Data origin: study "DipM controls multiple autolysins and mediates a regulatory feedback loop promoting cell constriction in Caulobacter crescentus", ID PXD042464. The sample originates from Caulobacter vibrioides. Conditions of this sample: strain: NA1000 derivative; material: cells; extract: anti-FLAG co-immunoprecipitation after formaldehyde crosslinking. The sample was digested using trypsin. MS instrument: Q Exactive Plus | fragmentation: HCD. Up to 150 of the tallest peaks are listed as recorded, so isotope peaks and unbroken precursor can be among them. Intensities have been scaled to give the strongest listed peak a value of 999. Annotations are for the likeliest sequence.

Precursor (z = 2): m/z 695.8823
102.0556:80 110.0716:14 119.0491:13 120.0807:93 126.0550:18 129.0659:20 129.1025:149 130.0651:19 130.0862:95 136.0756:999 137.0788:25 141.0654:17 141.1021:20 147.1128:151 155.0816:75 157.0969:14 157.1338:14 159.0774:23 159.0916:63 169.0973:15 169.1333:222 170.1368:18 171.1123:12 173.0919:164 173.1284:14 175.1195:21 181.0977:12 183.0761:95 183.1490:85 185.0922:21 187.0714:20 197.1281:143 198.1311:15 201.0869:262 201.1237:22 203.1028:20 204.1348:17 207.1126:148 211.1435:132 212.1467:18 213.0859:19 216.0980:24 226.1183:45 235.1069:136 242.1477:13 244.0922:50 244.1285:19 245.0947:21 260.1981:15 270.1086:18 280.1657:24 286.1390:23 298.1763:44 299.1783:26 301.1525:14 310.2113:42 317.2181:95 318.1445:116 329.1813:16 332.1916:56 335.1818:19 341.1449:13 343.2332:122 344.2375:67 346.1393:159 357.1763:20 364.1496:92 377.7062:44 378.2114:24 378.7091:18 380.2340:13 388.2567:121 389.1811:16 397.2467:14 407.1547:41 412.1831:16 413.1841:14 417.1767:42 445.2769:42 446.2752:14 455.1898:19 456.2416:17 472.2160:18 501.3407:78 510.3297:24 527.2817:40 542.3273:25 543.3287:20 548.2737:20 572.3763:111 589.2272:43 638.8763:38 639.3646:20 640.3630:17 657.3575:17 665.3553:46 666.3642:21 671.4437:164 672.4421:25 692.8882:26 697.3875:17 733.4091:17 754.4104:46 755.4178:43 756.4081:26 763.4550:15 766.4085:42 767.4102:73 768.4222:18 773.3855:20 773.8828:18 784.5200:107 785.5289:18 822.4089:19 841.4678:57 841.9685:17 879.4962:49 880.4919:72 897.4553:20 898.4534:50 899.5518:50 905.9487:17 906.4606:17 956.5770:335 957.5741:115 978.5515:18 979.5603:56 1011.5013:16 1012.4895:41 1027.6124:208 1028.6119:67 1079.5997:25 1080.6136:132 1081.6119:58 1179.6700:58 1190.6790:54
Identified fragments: 136.08 (immonium Y), 956.58 (y10), 201.09 (b2), 1027.61 (y11), 173.09 (a2), 671.44 (y7), 346.14 (b3-18), 147.11 (y1), 129.10 (y1-18), 207.11 (internal AY-28), 235.11 (internal AY), 388.26 (y4), 957.57 (y10+i), 572.38 (y6), 317.22 (y3), 130.09 (y1-17), 183.08 (b2-18), 364.15 (b3), 102.06 (a1), 501.34 (y5), 1028.61 (y11+i), 1190.68 (y12), 244.09 (internal AGD), 899.55 (y9), 589.23 (b6-18), 417.18 (b4-18), 407.15 (internal YAGD), 137.08 (immonium Y+i), 672.44 (y7+i), 286.14 (internal GDI), 245.09 (internal AGD+i), 357.18 (internal AGDI), 129.07 (internal AG), 260.20 (y2), 242.15 (internal LAG), 171.11 (internal VA)
Proposed peptide: EAYAGDIVALAGLK (almost certain, 99%)
PTMs: none; Formula: C63H103N15O20; Monoisotopic mass: 1389.7504 Da; Precursor mass error: -0.2 ppm; Explained intensity: 54%; Backbone bonds with an ion: 11 of 13; Protein match: Elongation factor G (fusA, B8H414); Residues: 368-381; Residues whose order the peaks leave open: E1-A2, D6-I7
Probable second peptide in the scan: GEDKGPLEALDIRPVWEDPDGAAPVK (4+), giving 187.07 (b2), 343.23 (y3), 542.33 (y6), 657.36 (y7), 754.41 (y8)